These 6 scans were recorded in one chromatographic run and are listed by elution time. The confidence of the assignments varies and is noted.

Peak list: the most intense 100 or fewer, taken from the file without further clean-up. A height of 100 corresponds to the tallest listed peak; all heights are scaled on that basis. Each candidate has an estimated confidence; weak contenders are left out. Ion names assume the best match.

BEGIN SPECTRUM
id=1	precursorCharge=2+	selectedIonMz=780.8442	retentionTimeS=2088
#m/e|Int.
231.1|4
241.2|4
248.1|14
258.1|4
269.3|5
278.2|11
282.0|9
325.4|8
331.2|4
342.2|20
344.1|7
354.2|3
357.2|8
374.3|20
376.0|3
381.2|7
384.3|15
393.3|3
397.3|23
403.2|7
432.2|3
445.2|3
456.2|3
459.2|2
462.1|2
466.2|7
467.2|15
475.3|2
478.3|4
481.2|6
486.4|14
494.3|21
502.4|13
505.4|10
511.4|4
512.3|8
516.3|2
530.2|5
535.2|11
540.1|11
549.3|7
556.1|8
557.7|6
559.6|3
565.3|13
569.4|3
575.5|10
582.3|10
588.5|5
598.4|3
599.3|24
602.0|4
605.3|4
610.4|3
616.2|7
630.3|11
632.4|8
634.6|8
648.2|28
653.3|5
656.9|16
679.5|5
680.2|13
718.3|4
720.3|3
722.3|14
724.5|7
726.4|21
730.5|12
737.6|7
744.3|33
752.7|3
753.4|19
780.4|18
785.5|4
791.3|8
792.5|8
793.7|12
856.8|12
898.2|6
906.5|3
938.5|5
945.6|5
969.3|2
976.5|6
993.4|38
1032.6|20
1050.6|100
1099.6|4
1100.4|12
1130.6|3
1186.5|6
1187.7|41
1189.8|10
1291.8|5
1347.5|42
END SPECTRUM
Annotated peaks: y5 = 605.3 | y7 +SV = 791.3 | y8 +D = 906.5 | y9 +S = 993.4 | y10 +G = 1050.6 | y11 +H = 1187.7 | y12 +C(cam) = 1347.5 | b3 +NVC(cam) = 374.3 | b4 +H = 511.4 | b10 = 1099.6 | b11 +S = 1186.5 | y9-NH3 = 976.5 | y10-H2O = 1032.6 | b4-NH3 = 494.3 | b7-NH3 = 753.4 | b9-H2O = 938.5
Rank 1: NVC(cam)HGSDSVE(me)SAER
Confidence: very likely
Other possibilities: none
Measured neutral mass: 1559.674 Da

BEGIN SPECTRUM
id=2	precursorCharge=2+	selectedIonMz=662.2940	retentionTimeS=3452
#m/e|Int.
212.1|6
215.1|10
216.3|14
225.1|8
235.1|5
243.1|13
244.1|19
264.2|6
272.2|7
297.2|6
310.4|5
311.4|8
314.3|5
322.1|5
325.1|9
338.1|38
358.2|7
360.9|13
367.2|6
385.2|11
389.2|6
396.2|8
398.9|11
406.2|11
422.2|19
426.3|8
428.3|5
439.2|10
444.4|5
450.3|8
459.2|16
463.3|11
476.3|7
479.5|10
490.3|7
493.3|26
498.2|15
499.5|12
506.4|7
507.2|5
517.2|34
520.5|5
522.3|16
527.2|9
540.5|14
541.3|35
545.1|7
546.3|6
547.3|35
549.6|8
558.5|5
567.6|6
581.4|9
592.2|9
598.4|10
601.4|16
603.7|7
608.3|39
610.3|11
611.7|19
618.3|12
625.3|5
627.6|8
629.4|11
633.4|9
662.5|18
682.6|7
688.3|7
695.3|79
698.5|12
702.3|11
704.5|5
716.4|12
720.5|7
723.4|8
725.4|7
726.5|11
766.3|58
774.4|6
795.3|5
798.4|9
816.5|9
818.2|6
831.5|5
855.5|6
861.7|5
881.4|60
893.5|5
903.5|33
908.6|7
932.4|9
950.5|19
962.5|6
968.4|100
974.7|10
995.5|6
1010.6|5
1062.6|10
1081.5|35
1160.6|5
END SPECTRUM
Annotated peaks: y3 +C(cam)DK = 422.2 | y4 +A = 493.3 | y5 +D = 608.3 | y6 +S = 695.3 | y7 +A = 766.3 | y8 +N(deam) = 881.4 | y9 +S = 968.4 | y10 +I = 1081.5 | b2 +EL = 243.1 | b6 = 629.4 | b7 +S = 716.4 | b8 +D = 831.5 | b10 +AC(cam) = 1062.6 | y2-H2O = 244.1 | a2 = 215.1 | b5-NH3 or y10++ = 541.3
Rank 1: ELISN(deam)ASDAC(cam)DK
Confidence: near certain
Other possibilities: none
Measured neutral mass: 1322.573 Da

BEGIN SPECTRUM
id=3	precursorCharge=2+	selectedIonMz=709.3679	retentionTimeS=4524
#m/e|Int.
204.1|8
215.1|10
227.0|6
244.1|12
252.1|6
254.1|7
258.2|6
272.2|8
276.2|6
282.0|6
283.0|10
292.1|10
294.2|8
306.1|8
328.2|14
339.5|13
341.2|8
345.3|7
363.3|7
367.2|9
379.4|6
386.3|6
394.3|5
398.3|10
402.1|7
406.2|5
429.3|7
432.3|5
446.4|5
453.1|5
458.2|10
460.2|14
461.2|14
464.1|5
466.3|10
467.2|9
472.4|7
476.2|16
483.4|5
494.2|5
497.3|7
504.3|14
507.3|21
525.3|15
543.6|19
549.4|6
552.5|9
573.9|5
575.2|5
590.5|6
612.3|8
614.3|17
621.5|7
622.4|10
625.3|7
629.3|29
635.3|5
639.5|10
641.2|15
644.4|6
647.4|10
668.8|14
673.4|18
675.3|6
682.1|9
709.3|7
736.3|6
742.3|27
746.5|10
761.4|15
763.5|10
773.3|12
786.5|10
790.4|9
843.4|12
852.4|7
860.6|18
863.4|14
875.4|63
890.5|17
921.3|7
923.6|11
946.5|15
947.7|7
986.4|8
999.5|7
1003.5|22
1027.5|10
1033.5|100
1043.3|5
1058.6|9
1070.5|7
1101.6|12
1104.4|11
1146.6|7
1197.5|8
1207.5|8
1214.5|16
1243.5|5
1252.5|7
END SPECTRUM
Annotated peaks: no ion series assigned
Rank 1: no reliable match
Measured neutral mass: 1416.721 Da

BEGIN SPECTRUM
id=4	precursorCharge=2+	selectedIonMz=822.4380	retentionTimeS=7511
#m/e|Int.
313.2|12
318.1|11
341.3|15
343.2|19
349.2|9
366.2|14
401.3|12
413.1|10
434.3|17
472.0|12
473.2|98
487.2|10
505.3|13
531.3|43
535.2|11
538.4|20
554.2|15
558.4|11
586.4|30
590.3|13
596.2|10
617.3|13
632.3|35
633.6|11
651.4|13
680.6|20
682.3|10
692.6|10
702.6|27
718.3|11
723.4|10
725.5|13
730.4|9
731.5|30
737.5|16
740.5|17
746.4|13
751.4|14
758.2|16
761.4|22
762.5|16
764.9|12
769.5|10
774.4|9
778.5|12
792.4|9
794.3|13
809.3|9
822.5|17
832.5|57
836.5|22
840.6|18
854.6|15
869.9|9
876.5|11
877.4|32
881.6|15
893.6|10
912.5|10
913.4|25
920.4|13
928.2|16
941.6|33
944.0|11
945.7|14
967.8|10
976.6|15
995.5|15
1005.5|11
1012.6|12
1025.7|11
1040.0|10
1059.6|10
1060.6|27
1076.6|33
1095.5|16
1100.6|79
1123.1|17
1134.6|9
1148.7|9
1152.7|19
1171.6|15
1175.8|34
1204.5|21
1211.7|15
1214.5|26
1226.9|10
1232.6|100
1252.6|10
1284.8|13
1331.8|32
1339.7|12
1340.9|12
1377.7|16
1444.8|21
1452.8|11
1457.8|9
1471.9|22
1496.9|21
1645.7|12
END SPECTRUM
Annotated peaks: y2 +E(me)R = 318.1 | y4 +NV = 531.3 | y5 +T = 632.3 | y6 +V = 731.5 | y7 +T = 832.5 | y8 +L = 945.7 | y8++ = 473.2 | y9 +D = 1060.6 | y10 +D = 1175.8 | y11 +G = 1232.6 | y12 +V = 1331.8 | y13 +I = 1444.8 | b3 +AQI = 313.2 | b9 = 913.4 | b10 +V = 1012.6 | b8-H2O = 794.3 | b10-NH3 = 995.5 | b11-H2O = 1095.5 | b14-NH3 = 1452.8
Rank 1: AQIVGDDLTVTNVE(me)R
Confidence: very likely
Other possibilities: none
Measured neutral mass: 1642.861 Da

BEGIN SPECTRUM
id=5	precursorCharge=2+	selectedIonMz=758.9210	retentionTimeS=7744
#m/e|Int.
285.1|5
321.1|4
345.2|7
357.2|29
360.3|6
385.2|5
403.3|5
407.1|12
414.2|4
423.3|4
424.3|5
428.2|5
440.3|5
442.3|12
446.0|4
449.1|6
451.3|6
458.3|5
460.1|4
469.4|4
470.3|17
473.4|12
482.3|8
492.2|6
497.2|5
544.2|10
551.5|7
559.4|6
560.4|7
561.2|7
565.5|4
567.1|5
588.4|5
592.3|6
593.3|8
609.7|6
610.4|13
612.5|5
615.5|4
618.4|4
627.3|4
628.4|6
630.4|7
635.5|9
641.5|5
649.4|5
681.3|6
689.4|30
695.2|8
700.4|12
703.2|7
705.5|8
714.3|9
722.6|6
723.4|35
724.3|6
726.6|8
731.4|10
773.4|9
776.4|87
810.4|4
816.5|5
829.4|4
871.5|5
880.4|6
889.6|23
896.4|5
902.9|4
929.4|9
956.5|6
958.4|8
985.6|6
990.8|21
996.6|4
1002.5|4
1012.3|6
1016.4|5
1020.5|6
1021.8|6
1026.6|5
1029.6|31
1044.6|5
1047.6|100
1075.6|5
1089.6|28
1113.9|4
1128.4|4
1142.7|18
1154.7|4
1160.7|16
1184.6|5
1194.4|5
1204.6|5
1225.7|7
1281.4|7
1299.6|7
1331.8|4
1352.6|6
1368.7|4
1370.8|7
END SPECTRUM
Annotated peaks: y4 = 360.3 | y5 +I = 473.4 | y6 +S = 560.4 | y7 +E = 689.4 | y8 +S = 776.4 | y9 +I = 889.6 | y11 +GT = 1047.6 | y12 +I = 1160.7 | b3 +IN(deam)Q = 357.2 | b4 +I = 470.3 | b6 +GT = 628.4 | b10 = 1044.6 | b13 +IAA = 1299.6 | b14 +A = 1370.8 | y9-H2O = 871.5 | y11-H2O = 1029.6 | y12-H2O = 1142.7 | b6-H2O = 610.4 | b7-H2O = 723.4 | b8-H2O = 810.4 | b14-H2O = 1352.6 | a4 = 442.3
Rank 1: IN(deam)QIGTISESIAAAK
Confidence: toss-up
Other possibilities: INQ(deam)IGTISESIAAAK (long shot)
Too few site-determining ions to place the modification firmly.
Measured neutral mass: 1515.827 Da

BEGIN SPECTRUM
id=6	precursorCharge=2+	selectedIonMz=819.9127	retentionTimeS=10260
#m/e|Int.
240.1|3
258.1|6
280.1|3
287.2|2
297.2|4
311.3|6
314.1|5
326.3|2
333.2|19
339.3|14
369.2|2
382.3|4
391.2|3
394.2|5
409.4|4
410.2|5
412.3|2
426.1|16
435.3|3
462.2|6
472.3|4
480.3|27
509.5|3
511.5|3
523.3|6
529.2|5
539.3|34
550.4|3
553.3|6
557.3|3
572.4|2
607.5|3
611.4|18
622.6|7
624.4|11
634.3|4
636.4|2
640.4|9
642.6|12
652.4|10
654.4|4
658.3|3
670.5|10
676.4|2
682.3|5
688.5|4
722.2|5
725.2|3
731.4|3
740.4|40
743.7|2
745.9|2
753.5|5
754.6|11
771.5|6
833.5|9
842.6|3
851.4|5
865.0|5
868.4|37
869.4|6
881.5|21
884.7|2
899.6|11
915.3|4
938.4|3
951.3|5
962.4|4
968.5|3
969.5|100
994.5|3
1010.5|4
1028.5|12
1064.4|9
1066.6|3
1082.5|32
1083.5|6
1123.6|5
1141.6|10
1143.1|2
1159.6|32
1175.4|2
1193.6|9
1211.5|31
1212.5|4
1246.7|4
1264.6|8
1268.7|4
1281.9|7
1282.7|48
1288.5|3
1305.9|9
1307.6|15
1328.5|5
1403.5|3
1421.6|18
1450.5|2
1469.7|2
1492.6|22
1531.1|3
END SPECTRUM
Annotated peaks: y3 +DAK = 333.2 | y4 +F = 480.3 | y5 +M = 611.4 | y6 +Q(deam) = 740.4 | y7 +Q = 868.4 | y8 +T = 969.5 | y9 +L = 1082.5 | y10 +E = 1211.5 | y11 +A = 1282.7 | b3 +GLS = 258.1 | b6 +VAE = 557.3 | b7 +L = 670.5 | b8 +T = 771.5 | b9 +Q = 899.6 | b10 +Q(deam) = 1028.5 | b11 +M = 1159.6 | b13 +FD = 1421.6 | b14 +A = 1492.6 | y4-H2O = 462.2 | y7-NH3 = 851.4 | y9-H2O = 1064.4 | y10-H2O = 1193.6 | y11-H2O = 1264.6 | b3-H2O = 240.1 | b4-H2O = 339.3 | b5-H2O = 410.2 | b6-H2O = 539.3 | b7-H2O = 652.4 | b8-H2O = 753.5 | b9-H2O = 881.5 | b10-H2O = 1010.5 | b11-H2O = 1141.6 | y7 isotope = 869.4 | y9 isotope = 1083.5 | y10 isotope = 1212.5
Rank 1: GLSVAELTQQ(deam)MFDAK
Confidence: near certain
Other possibilities: none
Measured neutral mass: 1637.811 Da

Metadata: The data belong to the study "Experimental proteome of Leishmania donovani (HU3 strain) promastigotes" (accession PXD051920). Sample from Leishmania donovani. Mid-log promastigotes lysed in SDS/urea buffer; S-Trap trypsin digestion or short-run SDS-PAGE in-gel digestion with trypsin or chymotrypsin; C18 desalting; nanoLC (180 min gradient, C18) on LTQ-Orbitrap Velos Pro, top-20 DDA with dynamic exclusion. The sample: strain: HU3; material: promastigote cells; time: mid-logarithmic growth phase; medium: RPMI with 10% fetal bovine serum and hemin. For digestion, trypsin was used. Which instrument? LTQ Orbitrap Velos. Fragment m/z values are accurate only to about 0.5.